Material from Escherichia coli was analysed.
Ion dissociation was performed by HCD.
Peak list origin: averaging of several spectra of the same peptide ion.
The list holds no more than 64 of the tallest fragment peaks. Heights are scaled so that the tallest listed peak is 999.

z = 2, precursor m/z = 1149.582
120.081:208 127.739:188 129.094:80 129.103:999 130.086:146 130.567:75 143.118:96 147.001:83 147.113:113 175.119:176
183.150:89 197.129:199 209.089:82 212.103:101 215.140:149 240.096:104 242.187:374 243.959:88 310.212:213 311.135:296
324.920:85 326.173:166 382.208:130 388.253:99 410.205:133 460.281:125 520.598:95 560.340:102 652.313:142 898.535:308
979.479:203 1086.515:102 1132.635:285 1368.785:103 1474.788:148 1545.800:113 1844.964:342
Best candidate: Q(pyro)QAVNQTATSDALAN(deam)QLTALQK
Probability: 90%
PTMs: cyclisation to pyroglutamate on Q1 and deamidation on N15; Chemical formula: C96H160N28O37; Calculated mass: 2297.1499 Da; Share of listed intensity explained: 40%; Order taken from the database: Q1-Q2, N5-Q6, T9-L17, T18-A19, L20-Q21
Identified fragments: y1-H2O 129.103 | y1-NH3 130.086 | y1 147.113 | a2 212.103 | b2 240.096 | b3 311.135 | a4 382.208 | y3 388.253 | b4 410.205 | y5 560.340 | b6 652.313 | y14 1474.788 | y15 1545.800